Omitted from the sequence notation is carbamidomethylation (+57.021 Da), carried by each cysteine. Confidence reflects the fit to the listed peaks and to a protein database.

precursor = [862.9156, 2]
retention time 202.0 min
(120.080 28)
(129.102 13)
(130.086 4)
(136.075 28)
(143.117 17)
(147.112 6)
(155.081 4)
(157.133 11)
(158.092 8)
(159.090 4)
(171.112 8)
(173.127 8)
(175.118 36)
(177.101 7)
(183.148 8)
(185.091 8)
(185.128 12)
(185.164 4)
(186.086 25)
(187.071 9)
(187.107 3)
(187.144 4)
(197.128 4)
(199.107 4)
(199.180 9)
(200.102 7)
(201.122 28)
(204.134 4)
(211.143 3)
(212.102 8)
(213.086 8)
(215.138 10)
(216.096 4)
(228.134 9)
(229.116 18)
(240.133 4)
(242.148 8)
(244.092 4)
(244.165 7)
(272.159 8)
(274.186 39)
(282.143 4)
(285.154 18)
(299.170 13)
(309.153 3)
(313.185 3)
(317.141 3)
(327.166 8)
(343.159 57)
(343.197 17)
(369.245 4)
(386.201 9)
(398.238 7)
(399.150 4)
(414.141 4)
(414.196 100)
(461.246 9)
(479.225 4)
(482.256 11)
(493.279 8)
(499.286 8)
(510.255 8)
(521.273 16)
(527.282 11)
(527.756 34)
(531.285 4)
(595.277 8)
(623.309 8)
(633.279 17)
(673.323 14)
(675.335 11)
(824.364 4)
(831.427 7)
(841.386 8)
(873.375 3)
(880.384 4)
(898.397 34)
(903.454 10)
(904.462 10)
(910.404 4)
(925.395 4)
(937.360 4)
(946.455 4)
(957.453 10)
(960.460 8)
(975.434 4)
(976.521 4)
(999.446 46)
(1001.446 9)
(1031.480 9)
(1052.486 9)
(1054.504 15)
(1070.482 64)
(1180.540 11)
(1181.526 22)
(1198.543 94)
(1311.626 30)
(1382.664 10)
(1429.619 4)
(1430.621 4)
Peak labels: {"b4": 414.196, "y10": 1198.543, "y9": 1070.482, "b3": 343.159, "y8": 999.446, "y2": 274.186, "y1": 175.118, "y7": 898.397, "y11": 1311.626, "imm. F": 120.080, "a2": 201.122, "int NA": 186.086, "y10-NH3": 1181.526, "b2": 229.116, "int LNA": 299.170, "int AI": 185.128, "int AI-CO": 157.133, "b5": 527.282, "y10-H2O": 1180.540, "y12": 1382.664, "a4": 386.201, "int LN": 228.134, "y1-NH3": 158.092, "y5": 623.309, "b5-NH3": 510.255, "a5": 499.286, "int IQ": 242.148, "y6": 841.386, "int QA": 200.102, "y7-H2O": 880.384, "imm. W": 159.090, "int AIQ": 313.185}
Likeliest peptide: DLNAIQATGW[Dioxidation]FSDVR
How sure: 0.90
Formula: C75H113N21O26; Calculated mass: 1723.8166 Da; Precursor error: +0.0 ppm; Explained intensity: 59%; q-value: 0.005; Observed mass: 1723.817 Da; Stretches of unproven order: D1-L2, F11-D13

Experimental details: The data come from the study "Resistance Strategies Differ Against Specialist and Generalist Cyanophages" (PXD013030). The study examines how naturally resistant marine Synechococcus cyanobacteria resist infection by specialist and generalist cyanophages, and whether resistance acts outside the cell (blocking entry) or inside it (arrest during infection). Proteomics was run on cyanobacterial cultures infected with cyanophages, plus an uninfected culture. Sample details: organism: Synechococcus; treatment: cyanophage infection. Digestion: trypsin. Mass spectrometer: Q Exactive. Fragmentation method: HCD.